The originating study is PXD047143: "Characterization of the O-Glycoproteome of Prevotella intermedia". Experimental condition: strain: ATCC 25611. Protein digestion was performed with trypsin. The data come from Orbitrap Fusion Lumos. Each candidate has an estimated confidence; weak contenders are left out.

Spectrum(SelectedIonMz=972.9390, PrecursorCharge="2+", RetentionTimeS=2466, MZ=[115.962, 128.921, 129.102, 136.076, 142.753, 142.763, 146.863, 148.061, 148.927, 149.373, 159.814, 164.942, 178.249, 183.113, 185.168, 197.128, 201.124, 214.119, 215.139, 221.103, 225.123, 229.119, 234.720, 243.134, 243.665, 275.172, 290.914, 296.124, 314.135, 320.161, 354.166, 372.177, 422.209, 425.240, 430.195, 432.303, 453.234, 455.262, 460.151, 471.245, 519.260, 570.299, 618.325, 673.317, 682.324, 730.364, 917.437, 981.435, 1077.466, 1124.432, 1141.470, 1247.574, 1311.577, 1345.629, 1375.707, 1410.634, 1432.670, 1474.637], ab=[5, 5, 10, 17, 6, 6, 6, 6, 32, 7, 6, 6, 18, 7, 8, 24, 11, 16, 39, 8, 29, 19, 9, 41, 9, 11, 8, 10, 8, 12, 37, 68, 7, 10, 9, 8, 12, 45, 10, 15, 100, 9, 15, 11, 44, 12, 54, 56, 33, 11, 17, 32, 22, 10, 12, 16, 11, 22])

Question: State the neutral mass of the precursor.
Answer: The m/z less the proton mass (1.00728), all multiplied by 2, is 1943.863 Da.

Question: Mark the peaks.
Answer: 275.172 (y(2) +QK), 422.209 (y(3) +M[+15.9949]), 519.260 (y(4) +P), 682.324 (y(5) +Y), 981.435 (y(8) +PSD), 1141.470 (y(9) +C[+57.0215]), 1311.577 (y(11) +GL), 1474.637 (y(12) +Y), 243.134 (b(2) +EI), 372.177 (b(3) +E), 471.245 (b(4) +V), 129.102 (y(1)-H2O), 455.262 (y(4)-CH4SO), 618.325 (y(5)-CH4SO), 917.437 (y(8)-CH4SO), 1077.466 (y(9)-CH4SO), 1124.432 (y(9)-NH3), 1247.574 (y(11)-CH4SO), 1410.634 (y(12)-CH4SO), 225.123 (b(2)-H2O), 354.166 (b(3)-H2O), 453.234 (b(4)-H2O), 673.317 (b(6)-H2O), 215.139 (a(2)), 201.124 (int EV-CO), 229.119 (int EV), 320.161 (int VYG), 460.151 (int C[+57.0215]PSD), 136.076 (Y immonium)

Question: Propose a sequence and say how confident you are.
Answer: EIEVYGLC[+57.0215]PSDYPM[+15.9949]QK
Probability: 0.99

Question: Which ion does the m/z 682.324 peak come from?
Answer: mz=682.324; ion=y(5); description=the last 5 residues (YPMQK), charge 1+

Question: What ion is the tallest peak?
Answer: The peak at m/z 519.260 comes from y(4), that is, the last 4 residues (PMQK), charge 1+.

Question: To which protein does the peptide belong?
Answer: Asparagine--tRNA ligase (asnS, A0A0S3UIV4), residues 106 to 121.